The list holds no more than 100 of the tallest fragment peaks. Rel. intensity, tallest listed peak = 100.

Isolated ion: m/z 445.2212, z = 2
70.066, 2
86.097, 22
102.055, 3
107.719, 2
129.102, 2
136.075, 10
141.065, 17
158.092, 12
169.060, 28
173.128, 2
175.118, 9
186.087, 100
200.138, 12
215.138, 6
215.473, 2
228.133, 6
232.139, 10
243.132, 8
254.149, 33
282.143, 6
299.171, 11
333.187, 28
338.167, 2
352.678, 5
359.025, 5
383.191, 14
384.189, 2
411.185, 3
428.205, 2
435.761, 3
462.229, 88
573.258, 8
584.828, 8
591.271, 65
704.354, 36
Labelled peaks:
mz,ion
175.118,y1
232.139,y2
333.187,y3
462.229,y4
591.271,y5
704.354,y6
352.678,y6^2
186.087,b2
299.171,b3
573.258,y5-H2O
169.060,b2-NH3
282.143,b3-NH3
411.185,b4-NH3
158.092,a2
200.138,internal NL-CO
215.138,internal LE-CO
228.133,internal NL
243.132,internal LE
86.097,imm. L/I
102.055,imm. E
Proposed peptide: ANLEETGR, 99%
Modifications: none
Chemical formula: C35H60N12O15
Mass error: -2.5 ppm
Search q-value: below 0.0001
From protein: ATP synthase subunit alpha (100118763, A0A7M6UW39)
Protein positions: 59-66
Precursor neutral mass: 888.428 Da

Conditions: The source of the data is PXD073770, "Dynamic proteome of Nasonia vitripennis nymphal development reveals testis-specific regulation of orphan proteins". The sample material stems from Nasonia vitripennis. The protease used was trypsin. The measurements were made on Q Exactive HF.